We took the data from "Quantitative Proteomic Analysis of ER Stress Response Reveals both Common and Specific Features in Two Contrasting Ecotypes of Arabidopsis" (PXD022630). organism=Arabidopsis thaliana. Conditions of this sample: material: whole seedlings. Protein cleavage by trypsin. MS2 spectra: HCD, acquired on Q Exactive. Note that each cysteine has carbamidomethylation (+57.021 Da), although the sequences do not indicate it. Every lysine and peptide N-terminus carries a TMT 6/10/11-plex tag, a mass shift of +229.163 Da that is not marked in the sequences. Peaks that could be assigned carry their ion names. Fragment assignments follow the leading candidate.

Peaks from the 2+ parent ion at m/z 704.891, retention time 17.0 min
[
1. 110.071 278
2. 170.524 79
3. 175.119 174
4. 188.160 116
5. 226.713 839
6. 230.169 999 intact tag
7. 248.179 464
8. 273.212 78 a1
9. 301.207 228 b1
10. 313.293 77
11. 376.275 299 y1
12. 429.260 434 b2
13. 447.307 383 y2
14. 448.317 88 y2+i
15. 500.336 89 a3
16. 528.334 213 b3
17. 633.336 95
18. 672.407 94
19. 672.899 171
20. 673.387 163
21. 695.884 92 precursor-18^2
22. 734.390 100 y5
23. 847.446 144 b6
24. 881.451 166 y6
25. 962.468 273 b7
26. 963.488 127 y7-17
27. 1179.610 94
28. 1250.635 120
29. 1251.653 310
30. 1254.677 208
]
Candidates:
1) AQVFGDDAK - 99%
Modified residues: only the fixed ones | Elemental formula: C57[13C]8H103N13[15N]2O19 | Share of listed intensity explained: 53% | Cleavages seen: 7 of 8 | Observed mass: 1407.767 Da